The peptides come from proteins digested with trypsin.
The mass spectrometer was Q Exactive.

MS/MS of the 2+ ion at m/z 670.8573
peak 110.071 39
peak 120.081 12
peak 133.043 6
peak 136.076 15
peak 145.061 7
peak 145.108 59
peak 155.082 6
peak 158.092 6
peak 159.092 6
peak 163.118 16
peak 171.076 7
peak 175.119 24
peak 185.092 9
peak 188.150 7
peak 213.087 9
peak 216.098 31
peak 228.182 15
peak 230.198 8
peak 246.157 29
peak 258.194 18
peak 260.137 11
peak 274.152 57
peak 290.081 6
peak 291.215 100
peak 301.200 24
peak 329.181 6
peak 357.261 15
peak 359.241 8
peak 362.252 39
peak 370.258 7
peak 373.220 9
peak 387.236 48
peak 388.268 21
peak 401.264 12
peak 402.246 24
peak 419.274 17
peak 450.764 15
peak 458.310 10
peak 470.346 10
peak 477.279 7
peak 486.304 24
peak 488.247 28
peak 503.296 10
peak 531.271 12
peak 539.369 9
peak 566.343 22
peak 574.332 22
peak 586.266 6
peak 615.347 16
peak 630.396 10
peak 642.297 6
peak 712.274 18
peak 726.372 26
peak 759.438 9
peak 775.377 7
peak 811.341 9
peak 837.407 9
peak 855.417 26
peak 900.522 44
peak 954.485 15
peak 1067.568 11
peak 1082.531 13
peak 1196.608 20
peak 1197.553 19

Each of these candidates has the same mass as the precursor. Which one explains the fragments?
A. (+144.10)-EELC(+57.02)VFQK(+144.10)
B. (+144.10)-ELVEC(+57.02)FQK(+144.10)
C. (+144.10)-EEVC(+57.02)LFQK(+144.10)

B
b and y ions matched to peaks: 6 for A, 12 for B and 6 for C.

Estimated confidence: 99%
Ion assignments: {"immonium F": 120.081, "immonium C(cam)": 133.043, "tag ion": 145.108, "a1": 246.157, "b1": 274.152, "y1": 291.215, "a2": 359.241, "b2": 387.236, "y2-H2O": 401.264, "y2-NH3": 402.246, "y2": 419.274, "a3": 458.310, "b3": 486.304, "y3": 566.343, "b4": 615.347, "y4": 726.372, "b5": 775.377, "y5-H2O": 837.407, "y5": 855.417, "y6": 954.485, "y7": 1067.568}